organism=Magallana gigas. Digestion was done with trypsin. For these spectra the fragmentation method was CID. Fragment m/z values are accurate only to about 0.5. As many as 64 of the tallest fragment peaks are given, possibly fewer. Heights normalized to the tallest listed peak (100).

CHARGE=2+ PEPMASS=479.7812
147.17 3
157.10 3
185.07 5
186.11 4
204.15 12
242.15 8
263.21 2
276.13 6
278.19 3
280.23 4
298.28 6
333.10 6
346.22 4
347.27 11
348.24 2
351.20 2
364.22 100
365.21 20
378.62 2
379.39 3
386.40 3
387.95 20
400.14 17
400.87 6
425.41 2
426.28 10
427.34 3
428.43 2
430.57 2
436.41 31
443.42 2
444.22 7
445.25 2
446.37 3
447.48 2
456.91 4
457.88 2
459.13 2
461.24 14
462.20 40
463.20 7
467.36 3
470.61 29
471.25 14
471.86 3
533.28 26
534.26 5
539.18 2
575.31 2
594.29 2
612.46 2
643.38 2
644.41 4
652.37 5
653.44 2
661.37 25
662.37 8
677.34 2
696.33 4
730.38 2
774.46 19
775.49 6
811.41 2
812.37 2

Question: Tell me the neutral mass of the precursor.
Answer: Multiplying (m/z − 1.00728) by 2 gives a neutral mass of 957.548 Da.

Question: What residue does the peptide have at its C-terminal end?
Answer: Residue: lysine (K).

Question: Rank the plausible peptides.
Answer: SPLQSVSLK
P(correct): 99%

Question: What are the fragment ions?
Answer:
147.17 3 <y1>
157.10 3 <a2>
185.07 5 <b2>
186.11 4 <unassigned>
204.15 12 <unassigned>
242.15 8 <unassigned>
263.21 2 <unassigned>
276.13 6 <unassigned>
278.19 3 <unassigned>
280.23 4 <b3-18>
298.28 6 <b3>
333.10 6 <unassigned>
346.22 4 <unassigned>
347.27 11 <y3>
348.24 2 <unassigned>
351.20 2 <unassigned>
364.22 100 <unassigned>
365.21 20 <unassigned>
378.62 2 <unassigned>
379.39 3 <unassigned>
386.40 3 <unassigned>
387.95 20 <y7^2>
400.14 17 <unassigned>
400.87 6 <unassigned>
425.41 2 <unassigned>
426.28 10 <b4>
427.34 3 <b4 M+1>
428.43 2 <unassigned>
430.57 2 <unassigned>
436.41 31 <y8^2>
443.42 2 <unassigned>
444.22 7 <unassigned>
445.25 2 <unassigned>
446.37 3 <y4>
447.48 2 <unassigned>
456.91 4 <unassigned>
457.88 2 <unassigned>
459.13 2 <unassigned>
461.24 14 <unassigned>
462.20 40 <unassigned>
463.20 7 <unassigned>
467.36 3 <unassigned>
470.61 29 <parent-18^2>
471.25 14 <unassigned>
471.86 3 <unassigned>
533.28 26 <y5>
534.26 5 <y5 M+1>
539.18 2 <unassigned>
575.31 2 <unassigned>
594.29 2 <b6-18>
612.46 2 <b6>
643.38 2 <y6-18>
644.41 4 <y6-17>
652.37 5 <unassigned>
653.44 2 <unassigned>
661.37 25 <y6>
662.37 8 <y6 M+1>
677.34 2 <unassigned>
696.33 4 <unassigned>
730.38 2 <unassigned>
774.46 19 <y7>
775.49 6 <y7 M+1>
811.41 2 <unassigned>
812.37 2 <unassigned>